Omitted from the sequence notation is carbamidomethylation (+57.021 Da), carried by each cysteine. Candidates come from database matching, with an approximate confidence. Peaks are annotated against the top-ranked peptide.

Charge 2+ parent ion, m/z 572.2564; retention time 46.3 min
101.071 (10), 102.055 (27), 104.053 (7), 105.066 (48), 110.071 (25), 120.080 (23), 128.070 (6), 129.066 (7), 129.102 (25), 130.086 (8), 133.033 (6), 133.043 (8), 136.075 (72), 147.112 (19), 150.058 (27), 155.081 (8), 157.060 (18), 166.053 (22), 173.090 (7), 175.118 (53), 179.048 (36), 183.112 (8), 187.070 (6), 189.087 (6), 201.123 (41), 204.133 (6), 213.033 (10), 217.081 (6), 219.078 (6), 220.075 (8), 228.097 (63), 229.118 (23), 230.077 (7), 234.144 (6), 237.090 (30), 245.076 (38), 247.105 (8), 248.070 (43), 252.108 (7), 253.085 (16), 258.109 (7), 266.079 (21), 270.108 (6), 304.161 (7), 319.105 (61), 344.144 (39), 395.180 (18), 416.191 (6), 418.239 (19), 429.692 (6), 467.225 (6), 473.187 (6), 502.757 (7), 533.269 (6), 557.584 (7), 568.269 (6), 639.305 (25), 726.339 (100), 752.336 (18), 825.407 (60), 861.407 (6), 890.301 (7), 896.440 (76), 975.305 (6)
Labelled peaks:
ion	m/z
y1 +R	175.118
y2 +E	304.161
y3 +Y	467.225
y4 +T	568.269
y5 +A	639.305
y6 +S	726.339
y7 +V	825.407
y8 +A	896.440
b2 +SC	248.070
b3 +A	319.105
a2	220.075
imm. E	102.055
imm. C(cam)	133.043
imm. Y	136.075
Best hit: SCAVSATYER (confidence 0.99)
Mass error: -3.8 ppm
Intensity explained: 42%
Bonds covered: 8 of 9
Organism: Homo sapiens

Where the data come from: The sample derives from Homo sapiens. Sample conditions: material: colorectal tissue, microdissected cells (FFPE); clinical group: cancer. Fragmentation | HCD.